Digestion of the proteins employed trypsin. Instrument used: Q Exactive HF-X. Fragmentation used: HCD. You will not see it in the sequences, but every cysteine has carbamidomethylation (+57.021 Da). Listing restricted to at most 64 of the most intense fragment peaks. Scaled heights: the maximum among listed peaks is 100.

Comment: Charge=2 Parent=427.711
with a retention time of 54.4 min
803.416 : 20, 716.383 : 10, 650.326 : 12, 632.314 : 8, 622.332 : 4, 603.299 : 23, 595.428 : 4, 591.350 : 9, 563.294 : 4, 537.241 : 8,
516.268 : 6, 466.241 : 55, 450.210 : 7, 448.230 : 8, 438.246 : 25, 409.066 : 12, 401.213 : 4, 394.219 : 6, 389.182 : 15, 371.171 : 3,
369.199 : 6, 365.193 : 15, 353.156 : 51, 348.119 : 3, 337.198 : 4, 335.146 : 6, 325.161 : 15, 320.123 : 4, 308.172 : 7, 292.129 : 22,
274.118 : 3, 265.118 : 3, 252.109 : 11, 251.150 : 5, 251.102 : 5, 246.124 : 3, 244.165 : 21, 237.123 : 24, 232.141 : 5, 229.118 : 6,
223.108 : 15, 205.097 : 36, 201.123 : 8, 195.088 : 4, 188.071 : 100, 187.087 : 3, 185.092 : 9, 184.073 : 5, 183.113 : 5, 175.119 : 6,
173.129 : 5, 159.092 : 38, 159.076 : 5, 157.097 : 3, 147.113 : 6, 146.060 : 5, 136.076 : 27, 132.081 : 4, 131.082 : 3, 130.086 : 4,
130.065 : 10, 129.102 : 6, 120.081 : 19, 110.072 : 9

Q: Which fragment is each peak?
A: 110.072 immonium H | 131.082 a2 | 159.076 b2 | 159.092 immonium W | 187.087 y1-H2O | 205.097 y1 | 252.109 GGH internal | 274.118 y2-H2O | 292.129 y2 | 308.172 GHI internal | 325.161 a4 | 335.146 b4-H2O | 353.156 b4 | 365.193 GGHI internal | 371.171 y3-H2O | 389.182 y3 | 438.246 a5 | 448.230 b5-H2O | 466.241 b5 | 563.294 b6 | 622.332 a7 | 632.314 b7-H2O | 650.326 b7

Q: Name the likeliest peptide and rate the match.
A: TGGHIPSW
Confidence: 99%
Close rivals: none close

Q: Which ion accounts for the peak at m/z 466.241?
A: Ion: b5. m/z: 466.241. Corresponds to the first 5 residues (TGGHI), charge 1+.

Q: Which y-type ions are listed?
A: y1, y2 and y3.